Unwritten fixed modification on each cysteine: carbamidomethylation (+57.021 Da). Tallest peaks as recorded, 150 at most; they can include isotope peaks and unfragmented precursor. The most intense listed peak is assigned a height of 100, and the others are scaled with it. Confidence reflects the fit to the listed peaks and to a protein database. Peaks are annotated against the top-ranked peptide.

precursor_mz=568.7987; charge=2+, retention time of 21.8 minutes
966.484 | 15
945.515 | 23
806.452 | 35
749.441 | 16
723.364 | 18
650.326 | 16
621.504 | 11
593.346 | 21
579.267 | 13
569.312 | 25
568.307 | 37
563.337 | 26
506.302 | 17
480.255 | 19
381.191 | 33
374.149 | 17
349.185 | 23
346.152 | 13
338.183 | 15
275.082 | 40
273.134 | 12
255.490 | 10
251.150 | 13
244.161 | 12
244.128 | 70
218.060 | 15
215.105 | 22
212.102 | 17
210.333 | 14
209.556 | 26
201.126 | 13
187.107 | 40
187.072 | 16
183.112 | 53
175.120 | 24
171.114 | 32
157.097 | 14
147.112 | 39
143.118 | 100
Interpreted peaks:
y2 244.128
y3 381.191
y4 480.255
y5 593.346
y7 749.441
y8 806.452
y9 966.484
b2 171.114
a2 143.118
int CGG 275.082
int VCGG 374.149
First choice: AVCGGVLVHPQ
Est. probability: 0.99
Other possibilities: none
Chemical formula: C49H81N15O14S
Theoretical neutral mass: 1135.5808 Da
Precursor error: +1.8 ppm
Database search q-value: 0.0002
Protein's organism: Homo sapiens
Neutral mass: 1135.583 Da
Stretches of unproven order: A1-V2, G5-V6, P10-Q11

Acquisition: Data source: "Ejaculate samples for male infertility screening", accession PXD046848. Origin (species): Homo sapiens. Recorded for this sample: material: seminal plasma; clinical group: healthy normozoospermic fertile. Digestion protease: trypsin. The measurements were made on Q Exactive HF.